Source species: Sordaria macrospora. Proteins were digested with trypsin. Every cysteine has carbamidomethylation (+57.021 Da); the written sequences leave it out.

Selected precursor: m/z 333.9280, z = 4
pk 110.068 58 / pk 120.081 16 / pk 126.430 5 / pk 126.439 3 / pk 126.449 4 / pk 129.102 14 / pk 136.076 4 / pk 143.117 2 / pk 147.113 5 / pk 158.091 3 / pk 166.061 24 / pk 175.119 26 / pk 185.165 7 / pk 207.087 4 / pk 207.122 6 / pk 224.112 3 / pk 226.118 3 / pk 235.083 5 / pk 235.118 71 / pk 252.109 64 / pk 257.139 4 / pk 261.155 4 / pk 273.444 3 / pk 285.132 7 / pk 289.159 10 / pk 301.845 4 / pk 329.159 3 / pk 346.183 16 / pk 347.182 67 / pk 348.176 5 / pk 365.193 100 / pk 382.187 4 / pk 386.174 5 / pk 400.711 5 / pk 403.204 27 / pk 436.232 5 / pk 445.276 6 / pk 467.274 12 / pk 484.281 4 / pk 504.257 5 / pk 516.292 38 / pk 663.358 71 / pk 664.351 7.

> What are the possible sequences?
HNLAPHFIGGNR (confidence 99%)

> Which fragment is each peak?
365.193	b3
235.118	int PH
663.358	y6
347.182	b3-H2O
252.109	b2
516.292	y5
403.204	y4
175.119	y1
346.183	y3
120.081	imm F
289.159	y2
285.132	int HF
207.122	int PH-CO
436.232	b4
400.711	y7++
386.174	y4-NH3
235.083	b2-NH3
257.139	int HF-CO
382.187	int PHF
329.159	y3-NH3
224.112	a2
158.091	y1-NH3

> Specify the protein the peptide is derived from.
Biotin carboxylase (SMACR_09567, A0A8S8ZG96), residues 19 to 30.

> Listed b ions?
b2, b3 and b4.

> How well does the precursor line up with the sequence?
theoretical_mz=333.9285; error=-1.4 ppm.